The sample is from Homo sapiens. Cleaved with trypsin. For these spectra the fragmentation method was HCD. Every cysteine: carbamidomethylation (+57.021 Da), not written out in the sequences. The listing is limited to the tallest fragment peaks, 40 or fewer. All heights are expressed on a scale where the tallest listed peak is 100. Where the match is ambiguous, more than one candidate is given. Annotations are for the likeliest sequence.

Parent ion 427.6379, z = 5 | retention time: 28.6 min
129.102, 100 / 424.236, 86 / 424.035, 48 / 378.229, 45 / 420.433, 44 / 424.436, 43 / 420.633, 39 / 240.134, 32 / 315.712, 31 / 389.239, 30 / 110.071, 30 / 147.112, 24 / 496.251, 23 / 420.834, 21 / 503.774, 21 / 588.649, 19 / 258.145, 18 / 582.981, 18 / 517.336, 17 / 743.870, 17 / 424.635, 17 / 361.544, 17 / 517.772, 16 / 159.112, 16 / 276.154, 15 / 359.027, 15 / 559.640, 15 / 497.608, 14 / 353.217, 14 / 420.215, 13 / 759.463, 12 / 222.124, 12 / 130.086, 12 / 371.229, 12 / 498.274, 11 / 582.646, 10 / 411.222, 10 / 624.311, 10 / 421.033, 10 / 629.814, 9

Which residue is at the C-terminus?
Lysine (K)

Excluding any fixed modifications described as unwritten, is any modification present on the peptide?
Nope.

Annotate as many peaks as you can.
147.112 y1 +K, 276.154 y2 +E, 389.239 y3 +I, 517.336 y4 +K, 315.712 y5++ +I, 759.463 y6 +E, 361.544 y9+++ +HSV, 497.608 y12+++ +DRH, 559.640 y14+++ +SV, 588.649 y15+++ +S, 258.145 b2 +EK, 371.229 b3 +L, 582.646 b15+++, 129.102 y1-H2O, 130.086 y1-NH3, 240.134 b2-H2O, 353.217 b3-H2O, 517.772 b9-H2O++, 629.814 b11-H2O++, 743.870 b13-H2O++, 424.035 precursor-H2O^5, 424.236 precursor-NH3^5, 110.071 Imm-H, 424.436 precursor-NH3^5 iso1, 424.635 precursor-NH3^5 iso2, 582.981 b15+++ iso1

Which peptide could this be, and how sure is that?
{"EKLSSVDRHHSVEIKIEK": "almost certain"}

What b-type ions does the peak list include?
b2, b3 and b15.